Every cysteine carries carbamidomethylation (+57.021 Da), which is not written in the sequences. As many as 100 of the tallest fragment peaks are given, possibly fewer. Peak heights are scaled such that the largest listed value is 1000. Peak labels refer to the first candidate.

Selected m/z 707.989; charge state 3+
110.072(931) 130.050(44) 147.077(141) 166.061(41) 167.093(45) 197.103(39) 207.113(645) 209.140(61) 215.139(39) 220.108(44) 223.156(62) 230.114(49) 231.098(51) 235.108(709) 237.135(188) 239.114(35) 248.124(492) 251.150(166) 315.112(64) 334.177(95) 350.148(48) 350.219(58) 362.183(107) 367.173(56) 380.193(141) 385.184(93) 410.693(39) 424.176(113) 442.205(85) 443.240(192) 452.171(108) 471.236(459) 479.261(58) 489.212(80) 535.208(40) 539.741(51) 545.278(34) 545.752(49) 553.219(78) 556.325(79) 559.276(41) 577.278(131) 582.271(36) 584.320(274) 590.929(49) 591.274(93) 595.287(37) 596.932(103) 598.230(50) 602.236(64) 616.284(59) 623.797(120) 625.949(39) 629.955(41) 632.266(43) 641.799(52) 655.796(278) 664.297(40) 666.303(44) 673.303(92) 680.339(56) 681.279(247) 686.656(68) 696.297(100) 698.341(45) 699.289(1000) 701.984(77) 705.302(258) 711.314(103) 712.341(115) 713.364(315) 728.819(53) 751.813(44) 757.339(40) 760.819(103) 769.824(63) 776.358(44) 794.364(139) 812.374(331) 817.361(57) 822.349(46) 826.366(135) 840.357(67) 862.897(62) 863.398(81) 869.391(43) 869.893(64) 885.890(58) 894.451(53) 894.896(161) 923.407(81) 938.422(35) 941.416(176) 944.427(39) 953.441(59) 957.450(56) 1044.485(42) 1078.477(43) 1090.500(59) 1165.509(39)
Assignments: {"147.077": "y1", "248.124": "y2", "385.184": "y3", "442.205": "y4", "602.236": "y5", "699.289": "y6", "350.148": "y6^2+", "812.374": "y7", "941.416": "y8", "1078.477": "y9", "539.741": "y9^2+", "1165.509": "y10", "705.302": "y12^2+", "769.824": "y13^2+", "826.366": "y14^2+", "894.896": "y15^2+", "596.932": "y15^3+", "944.427": "y16^2+", "629.955": "y16^3+", "235.108": "b2", "334.177": "b3", "471.236": "b4", "584.320": "b5", "713.364": "b6", "957.450": "b8", "1044.485": "b9", "591.274": "b10^2+", "655.796": "b11^2+", "712.341": "b12^2+", "869.391": "b15^2+", "130.050": "y1-NH3", "230.114": "y2-H2O", "231.098": "y2-NH3", "367.173": "y3-H2O", "681.279": "y6-H2O", "794.364": "y7-H2O", "923.407": "y8-H2O", "673.303": "y12-CH4SO^2+", "696.297": "y12-H2O^2+", "760.819": "y13-H2O^2+", "817.361": "y14-H2O^2+", "862.897": "y15-CH4SO^2+", "885.890": "y15-H2O^2+", "582.271": "b10-H2O^2+", "207.113": "a2", "443.240": "a4", "556.325": "a5", "686.656": "prec-CH4SO^3+", "701.984": "prec-H2O^3+", "209.140": "int. VH-CO", "223.156": "int. HL-CO", "237.135": "int. VH", "239.114": "int. HT", "251.150": "int. HL", "315.112": "int. PCG", "350.219": "int. VHL", "362.183": "int. HLE-H2O", "380.193": "int. HLE", "452.171": "int. PCGH", "479.261": "int. VHLE", "553.219": "int. PCGHT", "598.230": "int. PM[Oxidation]SHE", "711.314": "int. PM[Oxidation]SHEL", "110.072": "H immonium", "863.398": "y15-CH4SO^2+ 13C", "869.893": "b15^2+ 13C"}
Rank 1: SFVHLEPM[Oxidation]SHELPCGHTQ
Est. probability: 99%
Not ruled out: -
Modifications: oxidation on M8
Formula: C91H136N26O29S2
Theoretical neutral mass: 2120.9408 Da
Intensity explained: 85%
Bonds covered: 15 of 17
Organism: Homo sapiens
Observed mass: 2120.945 Da

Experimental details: Biological source: Homo sapiens. Sample conditions: clinical group: histologically normal; time: adult; material: monocytes; extract: SDS-PAGE gel protein fractionation; method: gel fractionation, LTQ Orbitrap Velos; fraction: 22. Fragmented by HCD.